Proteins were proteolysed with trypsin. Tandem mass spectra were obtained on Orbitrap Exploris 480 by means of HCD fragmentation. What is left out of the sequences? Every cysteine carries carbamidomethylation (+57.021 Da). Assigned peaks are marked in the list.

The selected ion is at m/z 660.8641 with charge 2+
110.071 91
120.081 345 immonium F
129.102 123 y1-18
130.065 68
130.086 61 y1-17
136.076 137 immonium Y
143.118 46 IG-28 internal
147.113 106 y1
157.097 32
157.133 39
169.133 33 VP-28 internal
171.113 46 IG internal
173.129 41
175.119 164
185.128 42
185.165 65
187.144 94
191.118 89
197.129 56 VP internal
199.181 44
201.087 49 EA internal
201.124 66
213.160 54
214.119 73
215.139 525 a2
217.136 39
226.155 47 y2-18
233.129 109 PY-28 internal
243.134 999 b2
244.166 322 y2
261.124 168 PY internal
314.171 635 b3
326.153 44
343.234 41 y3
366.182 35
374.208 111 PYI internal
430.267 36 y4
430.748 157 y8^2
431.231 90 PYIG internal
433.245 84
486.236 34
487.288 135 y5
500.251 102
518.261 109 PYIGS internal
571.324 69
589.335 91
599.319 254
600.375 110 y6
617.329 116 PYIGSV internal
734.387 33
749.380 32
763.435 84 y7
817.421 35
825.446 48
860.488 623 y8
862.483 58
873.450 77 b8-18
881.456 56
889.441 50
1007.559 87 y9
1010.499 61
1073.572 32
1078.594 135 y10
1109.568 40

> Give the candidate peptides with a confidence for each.
LEAFPYIGSVPK - almost certain

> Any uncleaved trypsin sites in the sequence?
Zero.